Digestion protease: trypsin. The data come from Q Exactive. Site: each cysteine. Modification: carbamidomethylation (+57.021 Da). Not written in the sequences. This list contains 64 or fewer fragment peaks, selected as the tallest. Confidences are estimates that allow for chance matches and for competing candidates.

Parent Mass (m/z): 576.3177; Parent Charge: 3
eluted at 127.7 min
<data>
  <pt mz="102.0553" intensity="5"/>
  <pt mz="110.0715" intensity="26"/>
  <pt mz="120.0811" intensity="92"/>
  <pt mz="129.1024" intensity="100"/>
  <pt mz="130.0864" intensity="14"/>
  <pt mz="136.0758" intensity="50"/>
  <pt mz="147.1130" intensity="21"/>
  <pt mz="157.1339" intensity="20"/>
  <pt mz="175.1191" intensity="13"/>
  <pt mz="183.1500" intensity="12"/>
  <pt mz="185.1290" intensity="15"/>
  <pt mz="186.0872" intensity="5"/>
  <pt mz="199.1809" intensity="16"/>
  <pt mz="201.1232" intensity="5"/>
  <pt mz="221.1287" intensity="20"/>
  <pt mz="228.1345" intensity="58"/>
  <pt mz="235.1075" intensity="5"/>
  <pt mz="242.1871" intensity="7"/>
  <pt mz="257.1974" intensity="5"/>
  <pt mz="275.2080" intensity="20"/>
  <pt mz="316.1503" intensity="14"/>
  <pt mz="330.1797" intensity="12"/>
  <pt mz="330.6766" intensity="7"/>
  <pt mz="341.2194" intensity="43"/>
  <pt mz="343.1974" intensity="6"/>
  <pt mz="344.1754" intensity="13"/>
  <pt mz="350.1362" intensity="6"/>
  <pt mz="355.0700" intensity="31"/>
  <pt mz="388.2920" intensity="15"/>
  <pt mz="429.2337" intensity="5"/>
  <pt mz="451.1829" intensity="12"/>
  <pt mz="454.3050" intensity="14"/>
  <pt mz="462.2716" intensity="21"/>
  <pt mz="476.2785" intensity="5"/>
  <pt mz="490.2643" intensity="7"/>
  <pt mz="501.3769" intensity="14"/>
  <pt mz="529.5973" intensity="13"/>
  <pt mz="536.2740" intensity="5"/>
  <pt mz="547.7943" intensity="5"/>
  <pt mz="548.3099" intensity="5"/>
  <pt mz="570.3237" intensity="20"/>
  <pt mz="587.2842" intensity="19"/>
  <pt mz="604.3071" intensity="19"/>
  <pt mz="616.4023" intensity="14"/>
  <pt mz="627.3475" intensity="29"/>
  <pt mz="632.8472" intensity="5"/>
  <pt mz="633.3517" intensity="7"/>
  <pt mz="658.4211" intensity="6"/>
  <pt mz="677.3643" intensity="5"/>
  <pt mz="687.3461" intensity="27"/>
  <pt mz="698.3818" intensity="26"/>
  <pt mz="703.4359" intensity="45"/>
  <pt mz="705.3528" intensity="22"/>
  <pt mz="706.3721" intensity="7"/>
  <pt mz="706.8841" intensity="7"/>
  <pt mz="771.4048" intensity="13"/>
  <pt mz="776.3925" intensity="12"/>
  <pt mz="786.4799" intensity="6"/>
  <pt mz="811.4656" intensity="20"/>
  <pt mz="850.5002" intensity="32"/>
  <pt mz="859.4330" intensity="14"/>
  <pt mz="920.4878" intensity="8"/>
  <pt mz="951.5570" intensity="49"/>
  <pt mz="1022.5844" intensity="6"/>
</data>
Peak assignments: [(147.1130, "y1+ +K"), (275.2080, "y2+ +K"), (388.2920, "y3+ +L"), (501.3769, "y4+ +I"), (616.4023, "y5+ +D"), (703.4359, "y6+ +S"), (850.5002, "y7+ +F"), (951.5570, "y8+ +T"), (476.2785, "y8++"), (1022.5844, "y9+ +A"), (343.1974, "b3+ +KVD"), (490.2643, "b4+ +F"), (604.3071, "b5+ +N"), (705.3528, "b6+ +T"), (776.3925, "b7+ +A"), (129.1024, "y1-H2O+"), (130.0864, "y1-NH3+"), (257.1974, "y2-H2O+"), (587.2842, "b5-NH3+"), (687.3461, "b6-H2O+"), (344.1754, "b6-H2O++"), (859.4330, "b8-H2O+"), (462.2716, "a4+"), (677.3643, "a6+"), (235.1075, "int(FS)"), (242.1871, "int(LK)"), (316.1503, "int(SDI)"), (350.1362, "int(FSD)"), (429.2337, "int(SDIL)"), (451.1829, "int(TFSD)"), (120.0811, "immonium F")]
Rank 1: KVDFNTATFSDILKK
Estimated confidence: 0.99
Modified residues: none | Molecular formula: C79H127N19O24 | Precursor error: +0.7 ppm | Intensity explained: 55% | Neutral mass: 1725.931 Da | Residues whose order the peaks leave open: K1-D3